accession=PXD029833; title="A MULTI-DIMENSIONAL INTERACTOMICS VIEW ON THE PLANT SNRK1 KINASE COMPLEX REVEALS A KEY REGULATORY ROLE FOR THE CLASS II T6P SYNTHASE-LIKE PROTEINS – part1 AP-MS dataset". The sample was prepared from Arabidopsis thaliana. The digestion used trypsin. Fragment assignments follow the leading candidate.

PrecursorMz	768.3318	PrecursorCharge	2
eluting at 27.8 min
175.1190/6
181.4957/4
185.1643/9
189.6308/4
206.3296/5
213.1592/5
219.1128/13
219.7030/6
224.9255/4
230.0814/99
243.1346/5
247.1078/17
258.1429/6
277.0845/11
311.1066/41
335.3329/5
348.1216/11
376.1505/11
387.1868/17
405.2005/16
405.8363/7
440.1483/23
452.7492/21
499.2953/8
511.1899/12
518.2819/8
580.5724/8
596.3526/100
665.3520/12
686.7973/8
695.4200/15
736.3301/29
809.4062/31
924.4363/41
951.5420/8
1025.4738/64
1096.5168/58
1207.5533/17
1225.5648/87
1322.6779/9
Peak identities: 243.1346 [int. IE] | 247.1078 [b2-CH4SO] | 258.1429 [y2-H2O] | 277.0845 [int. M[Oxidation]E] | 311.1066 [b2] | 348.1216 [int. M[Oxidation]EA] | 376.1505 [b3-CH4SO] | 387.1868 [y3-H2O] | 405.2005 [y3] | 440.1483 [b3] | 511.1899 [b4] | 518.2819 [y4] | 665.3520 [y5] | 686.7973 [y12++] | 736.3301 [prec-CH4SO++] | 809.4062 [y7] | 924.4363 [y8] | 1025.4738 [y9] | 1096.5168 [y10] | 1207.5533 [y11-H2O] | 1225.5648 [y11]
Plausible peptides:
#1 YM[Oxidation]EATDGSFIEEK (firm)
Modified residues: oxidation on M2
Elemental formula: C66H98N14O26S
Calculated monoisotopic mass: 1534.6497 Da
Precursor mass error: -0.5 ppm
Share of listed intensity explained: 61%
Cleavages seen: 9 of 12
Precursor neutral mass: 1534.649 Da
Order not shown by the fragments: G7-S8, E11-K13